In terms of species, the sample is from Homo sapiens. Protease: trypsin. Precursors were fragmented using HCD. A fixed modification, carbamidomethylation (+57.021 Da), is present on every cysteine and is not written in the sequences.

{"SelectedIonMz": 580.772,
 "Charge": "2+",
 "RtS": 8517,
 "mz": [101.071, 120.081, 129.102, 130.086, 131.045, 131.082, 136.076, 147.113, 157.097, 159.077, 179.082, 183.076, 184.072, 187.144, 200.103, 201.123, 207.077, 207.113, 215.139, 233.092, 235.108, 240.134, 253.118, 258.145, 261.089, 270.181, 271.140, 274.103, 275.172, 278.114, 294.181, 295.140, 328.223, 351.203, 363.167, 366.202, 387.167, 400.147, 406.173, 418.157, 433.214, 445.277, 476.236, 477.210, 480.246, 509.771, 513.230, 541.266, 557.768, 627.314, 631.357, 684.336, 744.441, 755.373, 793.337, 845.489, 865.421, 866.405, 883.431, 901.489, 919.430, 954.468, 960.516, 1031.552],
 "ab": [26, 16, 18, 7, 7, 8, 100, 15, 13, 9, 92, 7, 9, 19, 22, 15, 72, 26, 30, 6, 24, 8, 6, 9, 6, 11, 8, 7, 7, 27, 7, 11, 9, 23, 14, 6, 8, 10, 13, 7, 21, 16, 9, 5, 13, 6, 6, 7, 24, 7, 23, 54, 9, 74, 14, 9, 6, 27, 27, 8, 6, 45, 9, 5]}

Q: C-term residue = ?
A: That is lysine (K).

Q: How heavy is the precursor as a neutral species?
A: Result 1159.529 Da; calc: (m/z − 1.00728) × 2.

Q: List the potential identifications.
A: (carb)-YAQAGFEGFK - 0.99

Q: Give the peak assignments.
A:
- 147.113: y1
- 294.181: y2
- 351.203: y3
- 480.246: y4
- 627.314: y5
- 684.336: y6
- 755.373: y7
- 883.431: y8
- 954.468: y9
- 207.077: b1
- 278.114: b2
- 406.173: b3
- 477.210: b4
- 129.102: y1-H2O
- 130.086: y1-NH3
- 865.421: y8-H2O
- 866.405: y8-NH3
- 433.214: y8-H2O²⁺
- 179.082: a1
- 200.103: internal AQ
- 271.140: internal AQA
- 101.071: Q immonium
- 120.081: F immonium
- 136.076: Y immonium

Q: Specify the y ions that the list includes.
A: y1, y2, y3, y4, y5, y6, y7, y8 and y9.

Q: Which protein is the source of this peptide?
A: U5 small nuclear ribonucleoprotein 200 kDa helicase (SNRNP200, O75643), residues 470 to 479.